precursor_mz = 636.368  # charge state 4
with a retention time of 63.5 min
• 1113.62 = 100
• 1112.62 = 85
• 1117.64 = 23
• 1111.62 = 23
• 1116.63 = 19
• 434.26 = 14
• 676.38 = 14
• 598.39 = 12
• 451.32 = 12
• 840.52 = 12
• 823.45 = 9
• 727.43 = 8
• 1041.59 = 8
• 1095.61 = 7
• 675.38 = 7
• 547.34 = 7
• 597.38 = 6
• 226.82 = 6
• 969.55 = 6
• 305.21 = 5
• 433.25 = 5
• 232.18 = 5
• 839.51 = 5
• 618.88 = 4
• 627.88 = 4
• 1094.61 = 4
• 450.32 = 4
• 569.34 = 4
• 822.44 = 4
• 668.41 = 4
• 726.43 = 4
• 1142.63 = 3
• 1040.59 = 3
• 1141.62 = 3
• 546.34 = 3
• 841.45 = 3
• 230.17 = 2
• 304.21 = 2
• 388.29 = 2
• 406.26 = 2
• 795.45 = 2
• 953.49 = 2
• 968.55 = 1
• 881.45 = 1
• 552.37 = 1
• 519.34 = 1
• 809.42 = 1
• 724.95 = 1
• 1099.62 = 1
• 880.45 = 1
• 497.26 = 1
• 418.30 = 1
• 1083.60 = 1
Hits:
1. [TMTpro]-IDGN[Deamidated]K[TMTpro]VVLTPNDDTK[TMTpro]	85%
Molecular formula: C93[13C]21H191N21[15N]6O36 | Theoretical neutral mass: 2541.4472 Da | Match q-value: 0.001 | Source protein: Large ribosomal subunit protein uL6 (rplF, Q6MJ27) | Protein positions: 46-60 | Species: Bdellovibrio bacteriovorus | Observed mass: 2541.443 Da | Stretches of unproven order: D2-K5, P10-D13
Fragment ions: 305.21 intact tag | 418.30 b(1)+ | 451.32 y(1)+ | 497.26 y(6)++ | 552.37 y(2)+ | 569.34 b(5)++ | 618.88 b(6)++ | 668.41 b(7)++ | 724.95 b(8)++ | 968.55 y(12)-NH3++

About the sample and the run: Digestion enzyme: trypsin. For these measurements the instrument was Orbitrap Fusion Lumos.